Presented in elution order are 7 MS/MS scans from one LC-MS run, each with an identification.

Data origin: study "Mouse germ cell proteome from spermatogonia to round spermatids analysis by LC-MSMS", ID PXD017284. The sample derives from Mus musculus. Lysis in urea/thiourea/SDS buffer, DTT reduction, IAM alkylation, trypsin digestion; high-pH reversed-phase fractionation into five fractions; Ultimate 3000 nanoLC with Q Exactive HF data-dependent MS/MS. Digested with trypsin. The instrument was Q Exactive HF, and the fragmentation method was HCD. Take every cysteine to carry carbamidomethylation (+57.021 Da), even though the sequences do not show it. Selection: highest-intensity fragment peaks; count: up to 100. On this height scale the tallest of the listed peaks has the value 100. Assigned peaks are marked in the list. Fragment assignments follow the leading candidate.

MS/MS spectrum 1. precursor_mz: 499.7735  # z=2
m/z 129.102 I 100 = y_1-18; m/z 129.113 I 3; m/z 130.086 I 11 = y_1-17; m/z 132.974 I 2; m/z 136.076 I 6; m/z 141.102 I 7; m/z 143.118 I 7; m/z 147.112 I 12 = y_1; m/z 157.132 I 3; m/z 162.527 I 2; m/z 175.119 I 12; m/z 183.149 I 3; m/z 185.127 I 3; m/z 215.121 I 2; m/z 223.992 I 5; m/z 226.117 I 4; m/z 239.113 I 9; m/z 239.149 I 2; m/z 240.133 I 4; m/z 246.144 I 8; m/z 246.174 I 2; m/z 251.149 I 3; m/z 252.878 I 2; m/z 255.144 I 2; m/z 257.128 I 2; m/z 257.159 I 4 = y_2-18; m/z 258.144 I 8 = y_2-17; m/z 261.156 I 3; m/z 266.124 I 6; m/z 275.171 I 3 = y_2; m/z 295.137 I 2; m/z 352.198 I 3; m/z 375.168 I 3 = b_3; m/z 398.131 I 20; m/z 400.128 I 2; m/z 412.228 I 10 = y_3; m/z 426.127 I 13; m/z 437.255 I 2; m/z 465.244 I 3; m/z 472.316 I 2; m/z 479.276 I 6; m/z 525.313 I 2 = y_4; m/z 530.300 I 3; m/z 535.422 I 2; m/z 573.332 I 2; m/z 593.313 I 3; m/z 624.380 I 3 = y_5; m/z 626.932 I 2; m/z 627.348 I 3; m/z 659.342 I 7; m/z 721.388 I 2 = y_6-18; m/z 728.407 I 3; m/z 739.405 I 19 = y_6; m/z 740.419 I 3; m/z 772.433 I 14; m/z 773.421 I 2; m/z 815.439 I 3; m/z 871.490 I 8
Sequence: MKDVLHQK (99%)
PTMs: none; Monoisotopic mass: 997.5379 Da; Precursor error: -5.4 ppm; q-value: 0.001; Species: Mus musculus; Residues whose order the peaks leave open: M1-K2

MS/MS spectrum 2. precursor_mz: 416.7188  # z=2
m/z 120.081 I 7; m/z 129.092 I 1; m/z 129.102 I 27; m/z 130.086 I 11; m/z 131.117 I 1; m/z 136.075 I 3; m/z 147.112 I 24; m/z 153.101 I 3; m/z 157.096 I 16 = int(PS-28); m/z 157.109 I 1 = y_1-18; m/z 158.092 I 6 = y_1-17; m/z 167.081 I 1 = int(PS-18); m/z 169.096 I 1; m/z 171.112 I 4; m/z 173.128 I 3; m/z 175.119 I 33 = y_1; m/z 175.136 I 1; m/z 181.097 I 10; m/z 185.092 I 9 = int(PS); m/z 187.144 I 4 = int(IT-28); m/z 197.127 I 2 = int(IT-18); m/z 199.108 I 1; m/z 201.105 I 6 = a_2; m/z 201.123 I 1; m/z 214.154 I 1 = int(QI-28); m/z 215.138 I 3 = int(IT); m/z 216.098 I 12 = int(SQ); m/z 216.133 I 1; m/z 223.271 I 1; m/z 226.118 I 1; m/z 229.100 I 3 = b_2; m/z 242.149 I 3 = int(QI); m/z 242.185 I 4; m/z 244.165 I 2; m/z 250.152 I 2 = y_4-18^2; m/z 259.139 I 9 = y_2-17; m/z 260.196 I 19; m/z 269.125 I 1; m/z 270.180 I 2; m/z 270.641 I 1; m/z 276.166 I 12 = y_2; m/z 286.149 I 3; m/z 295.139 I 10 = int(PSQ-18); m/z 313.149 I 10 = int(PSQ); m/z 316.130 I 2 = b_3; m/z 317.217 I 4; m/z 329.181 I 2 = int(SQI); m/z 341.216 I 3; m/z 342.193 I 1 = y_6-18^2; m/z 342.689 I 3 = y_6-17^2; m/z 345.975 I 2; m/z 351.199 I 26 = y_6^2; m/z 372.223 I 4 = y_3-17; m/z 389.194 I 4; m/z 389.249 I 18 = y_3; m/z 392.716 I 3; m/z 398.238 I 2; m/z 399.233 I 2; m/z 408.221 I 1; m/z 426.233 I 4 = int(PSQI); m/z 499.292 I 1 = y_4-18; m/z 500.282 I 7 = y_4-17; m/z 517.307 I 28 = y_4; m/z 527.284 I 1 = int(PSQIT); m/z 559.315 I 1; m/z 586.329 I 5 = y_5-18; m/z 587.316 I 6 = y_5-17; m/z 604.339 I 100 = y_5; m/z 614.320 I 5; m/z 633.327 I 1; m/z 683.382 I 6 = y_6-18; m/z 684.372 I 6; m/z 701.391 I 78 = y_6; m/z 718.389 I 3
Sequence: MPSQITR (99%)
PTMs: none; Monoisotopic mass: 831.4273 Da; Precursor error: -5.1 ppm; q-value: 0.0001; Species: Mus musculus; Residues whose order the peaks leave open: none

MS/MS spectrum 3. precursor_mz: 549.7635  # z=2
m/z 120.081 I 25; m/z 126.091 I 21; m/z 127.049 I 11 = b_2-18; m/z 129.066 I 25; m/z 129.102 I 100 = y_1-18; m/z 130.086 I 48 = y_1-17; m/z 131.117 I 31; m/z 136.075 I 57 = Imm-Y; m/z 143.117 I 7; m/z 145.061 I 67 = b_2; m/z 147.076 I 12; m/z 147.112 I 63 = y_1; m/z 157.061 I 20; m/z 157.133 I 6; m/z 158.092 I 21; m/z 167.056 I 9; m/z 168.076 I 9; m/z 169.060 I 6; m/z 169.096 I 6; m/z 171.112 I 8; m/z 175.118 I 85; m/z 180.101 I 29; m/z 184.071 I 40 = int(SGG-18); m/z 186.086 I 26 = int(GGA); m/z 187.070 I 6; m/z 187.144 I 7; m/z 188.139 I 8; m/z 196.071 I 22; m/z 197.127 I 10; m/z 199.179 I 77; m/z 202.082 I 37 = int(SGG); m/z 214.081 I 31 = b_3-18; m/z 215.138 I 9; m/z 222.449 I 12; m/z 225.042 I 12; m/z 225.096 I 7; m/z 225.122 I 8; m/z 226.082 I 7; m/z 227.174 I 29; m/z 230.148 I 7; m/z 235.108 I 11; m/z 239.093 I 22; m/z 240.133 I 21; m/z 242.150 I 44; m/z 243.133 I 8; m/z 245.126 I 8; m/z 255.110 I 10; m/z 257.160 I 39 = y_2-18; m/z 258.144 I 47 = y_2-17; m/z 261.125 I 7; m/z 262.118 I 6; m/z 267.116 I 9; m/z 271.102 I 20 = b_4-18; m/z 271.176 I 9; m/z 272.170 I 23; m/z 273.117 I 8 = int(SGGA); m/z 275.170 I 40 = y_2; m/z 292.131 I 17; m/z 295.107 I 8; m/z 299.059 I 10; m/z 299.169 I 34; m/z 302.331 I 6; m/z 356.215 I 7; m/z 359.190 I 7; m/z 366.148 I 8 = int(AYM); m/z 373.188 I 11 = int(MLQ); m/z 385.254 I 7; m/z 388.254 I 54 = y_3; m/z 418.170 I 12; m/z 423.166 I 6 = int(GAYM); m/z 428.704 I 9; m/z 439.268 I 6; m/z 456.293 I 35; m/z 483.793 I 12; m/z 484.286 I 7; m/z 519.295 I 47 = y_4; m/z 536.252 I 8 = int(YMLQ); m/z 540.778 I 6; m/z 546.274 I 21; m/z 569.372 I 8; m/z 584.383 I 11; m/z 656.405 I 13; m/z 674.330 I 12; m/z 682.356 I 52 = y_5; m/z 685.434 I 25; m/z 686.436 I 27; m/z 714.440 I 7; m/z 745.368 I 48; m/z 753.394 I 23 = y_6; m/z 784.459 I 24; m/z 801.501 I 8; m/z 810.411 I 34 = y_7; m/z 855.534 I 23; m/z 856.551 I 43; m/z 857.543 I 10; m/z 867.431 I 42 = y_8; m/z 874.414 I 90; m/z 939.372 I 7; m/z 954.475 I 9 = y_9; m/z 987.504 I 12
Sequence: GSSGGAYMLQK (99%)
PTMs: none; Monoisotopic mass: 1097.5175 Da; Precursor error: -4.6 ppm; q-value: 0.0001; Species: Mus musculus; Residues whose order the peaks leave open: G1-S2

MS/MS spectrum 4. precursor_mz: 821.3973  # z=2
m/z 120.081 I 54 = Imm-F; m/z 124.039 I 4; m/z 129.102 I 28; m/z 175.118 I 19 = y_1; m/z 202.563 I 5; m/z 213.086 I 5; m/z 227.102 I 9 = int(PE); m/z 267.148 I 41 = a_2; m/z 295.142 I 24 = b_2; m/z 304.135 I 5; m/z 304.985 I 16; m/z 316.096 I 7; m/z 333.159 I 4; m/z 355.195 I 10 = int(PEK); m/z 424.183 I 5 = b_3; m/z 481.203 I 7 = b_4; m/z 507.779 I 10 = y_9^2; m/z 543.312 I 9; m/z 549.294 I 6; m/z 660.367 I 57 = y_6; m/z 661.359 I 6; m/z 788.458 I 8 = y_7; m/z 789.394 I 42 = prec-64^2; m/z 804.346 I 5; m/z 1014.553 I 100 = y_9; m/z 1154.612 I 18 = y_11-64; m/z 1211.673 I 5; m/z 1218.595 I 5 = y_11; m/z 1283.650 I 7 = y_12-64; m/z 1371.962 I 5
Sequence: FFEGM[Oxidation]PEKPSTTVR (99%)
PTMs: oxidation on M5; Monoisotopic mass: 1640.7868 Da; Precursor error: -4.1 ppm; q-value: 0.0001; Species: Mus musculus; Residues whose order the peaks leave open: P6-E7, P9-V13

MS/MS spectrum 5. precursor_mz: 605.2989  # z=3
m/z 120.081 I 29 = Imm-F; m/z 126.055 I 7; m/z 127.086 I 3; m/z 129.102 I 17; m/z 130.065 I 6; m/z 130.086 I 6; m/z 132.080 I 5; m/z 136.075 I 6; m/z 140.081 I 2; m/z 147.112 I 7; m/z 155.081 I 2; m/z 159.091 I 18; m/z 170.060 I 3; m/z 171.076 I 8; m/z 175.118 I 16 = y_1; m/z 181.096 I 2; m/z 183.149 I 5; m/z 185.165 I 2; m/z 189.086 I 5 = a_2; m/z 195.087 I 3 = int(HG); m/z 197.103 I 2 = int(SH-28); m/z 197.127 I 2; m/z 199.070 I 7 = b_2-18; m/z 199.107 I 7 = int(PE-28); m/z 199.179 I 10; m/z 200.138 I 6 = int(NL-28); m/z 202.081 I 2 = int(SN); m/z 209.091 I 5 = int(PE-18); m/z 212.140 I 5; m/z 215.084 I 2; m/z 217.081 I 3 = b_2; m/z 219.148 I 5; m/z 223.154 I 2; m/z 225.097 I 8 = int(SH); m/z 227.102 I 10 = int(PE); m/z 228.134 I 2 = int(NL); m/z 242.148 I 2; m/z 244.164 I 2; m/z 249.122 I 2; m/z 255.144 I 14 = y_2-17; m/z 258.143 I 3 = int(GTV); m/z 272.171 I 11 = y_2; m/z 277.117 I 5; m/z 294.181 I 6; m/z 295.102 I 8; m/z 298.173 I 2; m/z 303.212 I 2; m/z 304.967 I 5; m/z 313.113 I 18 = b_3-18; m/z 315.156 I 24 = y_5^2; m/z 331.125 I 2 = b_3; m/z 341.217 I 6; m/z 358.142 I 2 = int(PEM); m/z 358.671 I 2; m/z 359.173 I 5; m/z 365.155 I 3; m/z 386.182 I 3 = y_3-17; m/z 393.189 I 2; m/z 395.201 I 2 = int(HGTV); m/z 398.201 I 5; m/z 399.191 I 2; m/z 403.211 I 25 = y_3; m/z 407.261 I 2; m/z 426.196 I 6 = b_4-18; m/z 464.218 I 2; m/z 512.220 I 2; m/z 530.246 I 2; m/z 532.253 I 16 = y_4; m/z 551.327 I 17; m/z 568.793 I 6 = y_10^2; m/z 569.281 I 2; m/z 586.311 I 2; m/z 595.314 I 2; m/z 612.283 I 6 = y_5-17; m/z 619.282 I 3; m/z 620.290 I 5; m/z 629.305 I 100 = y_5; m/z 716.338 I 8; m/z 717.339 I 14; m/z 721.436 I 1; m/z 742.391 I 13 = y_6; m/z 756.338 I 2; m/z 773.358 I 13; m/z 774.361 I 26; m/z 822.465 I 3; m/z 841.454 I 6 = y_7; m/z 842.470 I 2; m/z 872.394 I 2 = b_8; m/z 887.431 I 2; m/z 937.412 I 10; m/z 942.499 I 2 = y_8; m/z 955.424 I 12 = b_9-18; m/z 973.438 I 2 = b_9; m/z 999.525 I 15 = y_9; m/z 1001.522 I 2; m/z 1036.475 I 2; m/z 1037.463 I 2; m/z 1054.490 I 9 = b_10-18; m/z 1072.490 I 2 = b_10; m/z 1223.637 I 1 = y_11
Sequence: ESNLFSHGTVLPEMPR (99%)
PTMs: none; Monoisotopic mass: 1812.8829 Da; Precursor error: -4.4 ppm; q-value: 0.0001; Species: Mus musculus; Residues whose order the peaks leave open: E1-S2, L4-F5

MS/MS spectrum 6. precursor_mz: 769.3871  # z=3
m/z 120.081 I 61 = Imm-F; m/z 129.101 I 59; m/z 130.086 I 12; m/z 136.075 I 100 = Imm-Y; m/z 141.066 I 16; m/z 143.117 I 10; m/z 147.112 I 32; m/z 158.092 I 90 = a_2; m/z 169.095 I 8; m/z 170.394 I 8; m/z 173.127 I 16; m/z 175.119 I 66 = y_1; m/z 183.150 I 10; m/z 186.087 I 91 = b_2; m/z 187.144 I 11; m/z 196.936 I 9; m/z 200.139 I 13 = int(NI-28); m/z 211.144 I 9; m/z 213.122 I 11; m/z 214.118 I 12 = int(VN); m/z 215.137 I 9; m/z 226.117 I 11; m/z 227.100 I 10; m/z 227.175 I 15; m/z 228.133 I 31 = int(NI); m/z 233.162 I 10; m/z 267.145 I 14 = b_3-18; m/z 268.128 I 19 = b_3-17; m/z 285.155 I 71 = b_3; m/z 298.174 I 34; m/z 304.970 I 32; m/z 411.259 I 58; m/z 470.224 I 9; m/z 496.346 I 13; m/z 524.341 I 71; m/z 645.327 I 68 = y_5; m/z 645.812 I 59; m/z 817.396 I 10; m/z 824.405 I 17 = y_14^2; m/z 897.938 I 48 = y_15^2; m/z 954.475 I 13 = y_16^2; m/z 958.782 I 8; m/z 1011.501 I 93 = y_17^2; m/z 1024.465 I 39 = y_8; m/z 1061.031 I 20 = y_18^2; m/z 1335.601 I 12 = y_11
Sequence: NAVNIFGVRPVDYTDNENIR (90%)
PTMs: none; Monoisotopic mass: 2305.1451 Da; Precursor error: -2.4 ppm; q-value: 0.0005; Species: Mus musculus; Residues whose order the peaks leave open: N1-A2, G7-R9, P10-D12, Y13-D15, N16-I19

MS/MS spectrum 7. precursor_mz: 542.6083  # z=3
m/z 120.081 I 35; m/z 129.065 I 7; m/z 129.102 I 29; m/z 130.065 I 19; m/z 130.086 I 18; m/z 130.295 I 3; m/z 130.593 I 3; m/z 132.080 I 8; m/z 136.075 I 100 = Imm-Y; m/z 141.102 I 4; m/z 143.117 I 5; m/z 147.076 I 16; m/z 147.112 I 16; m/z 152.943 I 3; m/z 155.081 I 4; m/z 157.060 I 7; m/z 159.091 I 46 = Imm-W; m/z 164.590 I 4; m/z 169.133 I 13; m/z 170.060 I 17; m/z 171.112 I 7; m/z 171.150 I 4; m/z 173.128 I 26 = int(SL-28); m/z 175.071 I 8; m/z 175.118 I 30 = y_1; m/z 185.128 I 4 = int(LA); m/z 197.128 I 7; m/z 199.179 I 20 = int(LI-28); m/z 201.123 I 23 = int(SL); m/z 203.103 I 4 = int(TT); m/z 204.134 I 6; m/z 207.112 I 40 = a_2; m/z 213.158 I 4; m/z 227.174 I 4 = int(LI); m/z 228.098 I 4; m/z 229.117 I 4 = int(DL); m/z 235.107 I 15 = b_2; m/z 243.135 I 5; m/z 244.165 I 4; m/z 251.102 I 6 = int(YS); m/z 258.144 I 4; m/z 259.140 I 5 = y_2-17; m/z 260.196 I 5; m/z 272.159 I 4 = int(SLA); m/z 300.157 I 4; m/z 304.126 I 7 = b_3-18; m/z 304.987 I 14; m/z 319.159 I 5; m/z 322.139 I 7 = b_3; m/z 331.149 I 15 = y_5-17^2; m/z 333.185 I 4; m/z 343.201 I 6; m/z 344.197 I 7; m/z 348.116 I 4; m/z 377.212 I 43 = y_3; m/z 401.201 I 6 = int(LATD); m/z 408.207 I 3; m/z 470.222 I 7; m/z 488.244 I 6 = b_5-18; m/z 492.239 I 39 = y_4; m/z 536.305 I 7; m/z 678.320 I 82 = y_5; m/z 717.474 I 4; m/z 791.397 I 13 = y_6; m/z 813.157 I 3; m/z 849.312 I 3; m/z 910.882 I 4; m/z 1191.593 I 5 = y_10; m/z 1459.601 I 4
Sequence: AYSLATDLIWDTTR (99%)
PTMs: none; Monoisotopic mass: 1624.8097 Da; Precursor error: -4.1 ppm; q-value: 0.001; Species: Mus musculus; Residues whose order the peaks leave open: A1-Y2, A5-L8